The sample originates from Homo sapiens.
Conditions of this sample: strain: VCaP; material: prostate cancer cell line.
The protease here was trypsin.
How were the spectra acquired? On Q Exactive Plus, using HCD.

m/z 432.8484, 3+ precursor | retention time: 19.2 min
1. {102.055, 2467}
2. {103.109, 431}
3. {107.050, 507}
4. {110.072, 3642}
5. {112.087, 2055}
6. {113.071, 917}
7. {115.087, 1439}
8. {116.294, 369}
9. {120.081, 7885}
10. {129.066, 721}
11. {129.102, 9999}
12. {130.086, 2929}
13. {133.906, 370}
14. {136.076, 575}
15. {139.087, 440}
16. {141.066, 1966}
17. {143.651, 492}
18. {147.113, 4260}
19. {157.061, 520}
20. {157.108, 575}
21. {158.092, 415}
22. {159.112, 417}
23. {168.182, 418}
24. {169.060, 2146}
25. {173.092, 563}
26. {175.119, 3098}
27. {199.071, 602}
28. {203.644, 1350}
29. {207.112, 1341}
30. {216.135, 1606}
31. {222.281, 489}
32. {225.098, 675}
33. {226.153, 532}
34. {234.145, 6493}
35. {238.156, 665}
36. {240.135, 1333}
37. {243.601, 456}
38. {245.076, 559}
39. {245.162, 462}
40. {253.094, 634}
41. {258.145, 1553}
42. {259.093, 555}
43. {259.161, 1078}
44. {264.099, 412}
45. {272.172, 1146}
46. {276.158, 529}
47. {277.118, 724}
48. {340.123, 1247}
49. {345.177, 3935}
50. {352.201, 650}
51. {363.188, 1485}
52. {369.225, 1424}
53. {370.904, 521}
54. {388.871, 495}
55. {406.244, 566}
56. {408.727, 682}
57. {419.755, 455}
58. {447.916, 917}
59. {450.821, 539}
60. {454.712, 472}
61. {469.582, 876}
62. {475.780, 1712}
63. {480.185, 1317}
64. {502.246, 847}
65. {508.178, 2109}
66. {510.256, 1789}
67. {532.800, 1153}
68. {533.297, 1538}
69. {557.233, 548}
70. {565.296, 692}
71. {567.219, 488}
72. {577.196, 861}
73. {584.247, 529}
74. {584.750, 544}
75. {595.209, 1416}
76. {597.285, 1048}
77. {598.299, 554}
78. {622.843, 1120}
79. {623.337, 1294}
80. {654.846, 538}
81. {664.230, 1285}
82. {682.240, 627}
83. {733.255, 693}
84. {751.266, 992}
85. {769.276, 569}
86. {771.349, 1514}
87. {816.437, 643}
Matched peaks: 147.113 y1 +K; 234.145 y2 +S; 363.188 y3 +E; 510.256 y4 +F; 597.285 y5 +S; 771.349 y7 +SS; 454.712 y8^2 +H; 584.247 y11^2 +GSD; 129.102 y1-18; 130.086 y1-17; 216.135 y2-18; 345.177 y3-18; 173.092 y3-18^2; 169.060 b2-18; 508.178 b5-18; 595.209 b6-18; 682.240 b7-18; 769.276 b8-18; 102.055 a1; 225.098 internal HS; 253.094 internal DH; 277.118 internal FE; 340.123 internal SDH; 110.072 Imm-H; 120.081 Imm-F; 584.750 y11^2+i
Interpretation: EGSDHSSSFESK
How sure: 0.99
PTMs: none; Calculated monoisotopic mass: 1295.5266 Da; Precursor mass error: -2.5 ppm; Cleavages seen: 8 of 11; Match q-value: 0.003; From protein: PHD finger protein 3 (PHF3, Q92576); Residues: 700-711; Taxon: Homo sapiens; Observed mass: 1295.523 Da; Residues the ladder does not order: G2-D4